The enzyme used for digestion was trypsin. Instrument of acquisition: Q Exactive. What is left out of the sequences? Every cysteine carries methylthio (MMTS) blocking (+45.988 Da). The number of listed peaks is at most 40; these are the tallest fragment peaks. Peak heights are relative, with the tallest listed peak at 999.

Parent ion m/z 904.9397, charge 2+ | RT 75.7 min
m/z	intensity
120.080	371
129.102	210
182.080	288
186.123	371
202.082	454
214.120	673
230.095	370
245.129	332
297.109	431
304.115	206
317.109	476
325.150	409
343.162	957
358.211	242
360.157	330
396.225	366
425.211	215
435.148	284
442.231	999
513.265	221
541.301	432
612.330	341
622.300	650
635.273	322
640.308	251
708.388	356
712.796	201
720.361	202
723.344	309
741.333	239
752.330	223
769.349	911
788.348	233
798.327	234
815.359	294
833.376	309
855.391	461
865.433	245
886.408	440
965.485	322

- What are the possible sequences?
  NVEVVALNDPFISNDY
Certainty: 99%

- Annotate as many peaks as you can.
  120.080 F immonium
182.080 y1
186.123 a2
202.082 internal SN
214.120 b2
245.129 internal PF
297.109 y2
317.109 internal SND
325.150 b3-H2O
343.162 b3
358.211 internal PFI
360.157 internal DPF
442.231 b4
541.301 b5
612.330 b6
708.388 b7-NH3
855.391 y7

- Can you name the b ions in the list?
  b2, b3, b4, b5 and b6.

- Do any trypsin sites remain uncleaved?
  It has none.